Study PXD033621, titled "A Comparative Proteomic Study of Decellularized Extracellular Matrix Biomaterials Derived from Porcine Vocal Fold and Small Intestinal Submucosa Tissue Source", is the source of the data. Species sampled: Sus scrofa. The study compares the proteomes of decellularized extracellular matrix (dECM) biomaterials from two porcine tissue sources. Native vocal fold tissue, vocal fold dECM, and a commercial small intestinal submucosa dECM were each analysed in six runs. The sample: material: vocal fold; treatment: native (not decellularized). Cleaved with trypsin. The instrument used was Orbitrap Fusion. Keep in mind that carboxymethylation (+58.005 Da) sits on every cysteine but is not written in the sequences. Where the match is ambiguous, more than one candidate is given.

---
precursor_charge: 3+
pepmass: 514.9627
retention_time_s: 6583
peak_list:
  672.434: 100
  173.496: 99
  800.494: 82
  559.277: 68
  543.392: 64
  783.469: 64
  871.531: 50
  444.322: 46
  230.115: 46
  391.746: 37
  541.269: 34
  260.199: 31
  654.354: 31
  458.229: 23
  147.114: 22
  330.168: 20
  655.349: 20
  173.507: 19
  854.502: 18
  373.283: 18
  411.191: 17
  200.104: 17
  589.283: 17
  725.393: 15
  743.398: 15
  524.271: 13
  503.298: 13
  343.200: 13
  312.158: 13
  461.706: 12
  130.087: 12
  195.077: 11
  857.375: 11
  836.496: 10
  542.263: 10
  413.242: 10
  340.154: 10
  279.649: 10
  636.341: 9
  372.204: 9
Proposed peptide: TQLDTLAQEVALLK, 0.99
Molecular formula: C68H119N17O23 | Intensity explained: 74% | Bond coverage: 12 of 13 | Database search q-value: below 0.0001 | Protein's organism: Sus scrofa
What each peak is: y1-17 at 130.087, y1 at 147.114, int. AQ at 200.104, b2 at 230.115, y2 at 260.199, int. LDT-18 at 312.158, int. LDT at 330.168, b3 at 343.200, y3 at 373.283, y7-18^2 at 391.746, int. EVAL at 413.242, y4 at 444.322, b4 at 458.229, b5-18 at 541.269, y5 at 543.392, b5 at 559.277, b6-18 at 654.354, y6 at 672.434, b7-18 at 725.393, b7 at 743.398, y7-17 at 783.469, y7 at 800.494, y8-17 at 854.502, y8 at 871.531